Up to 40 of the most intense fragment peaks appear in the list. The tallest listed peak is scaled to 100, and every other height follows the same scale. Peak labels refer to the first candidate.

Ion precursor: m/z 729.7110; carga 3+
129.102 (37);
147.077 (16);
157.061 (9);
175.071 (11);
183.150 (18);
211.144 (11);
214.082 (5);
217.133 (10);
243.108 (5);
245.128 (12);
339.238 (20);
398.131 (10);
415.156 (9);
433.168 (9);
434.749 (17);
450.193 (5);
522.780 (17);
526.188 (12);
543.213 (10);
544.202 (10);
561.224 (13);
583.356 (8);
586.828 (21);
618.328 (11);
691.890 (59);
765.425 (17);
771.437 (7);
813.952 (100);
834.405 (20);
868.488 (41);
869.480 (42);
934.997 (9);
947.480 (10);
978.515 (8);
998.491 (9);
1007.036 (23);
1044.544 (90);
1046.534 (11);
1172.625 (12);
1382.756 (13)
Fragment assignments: 834.405 y7; 1044.544 y9 +PL; 522.780 y9^2; 1172.625 y10 +K; 586.828 y10^2; 1382.756 y12 +PI; 691.890 y12^2; 765.425 y13^2 +F; 813.952 y14^2 +P; 934.997 y16^2 +NQ; 978.515 y17^2 +S; 1007.036 y18^2 +G; 175.071 b2 +SS; 433.168 b5 +GSN; 561.224 b6 +Q; 869.480 y15-17^2; 157.061 b2-18; 214.082 b3-18; 415.156 b5-18; 543.213 b6-18; 544.202 b6-17; 147.077 a2; 583.356 internal PFPIK
Candidate sequences:
* SSGSNQPFPIKPLSESKN(deam)RL (90%)
Precursor mass error: -10.0 ppm; Share of listed intensity explained: 68%; Bond coverage: 10 of 19; Source protein: Palmitoyltransferase ZDHHC20 (ZDHHC20, Q5W0Z9); Location: 315-334; Order not fixed by the main ion series: P9-I10, P12-L13, S14-L20

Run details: The sample material stems from Homo sapiens. Sample conditions: extract: diGly (K-epsilon-GG) ubiquitin remnant enrichment; method: triplex SILAC (light/medium/heavy), basic reversed-phase fractionation, Q Exactive; silac mix: light DMSO, medium lenalidomide 1 uM, heavy lenalidomide 10 uM; fraction: 1. For these spectra the fragmentation method was HCD.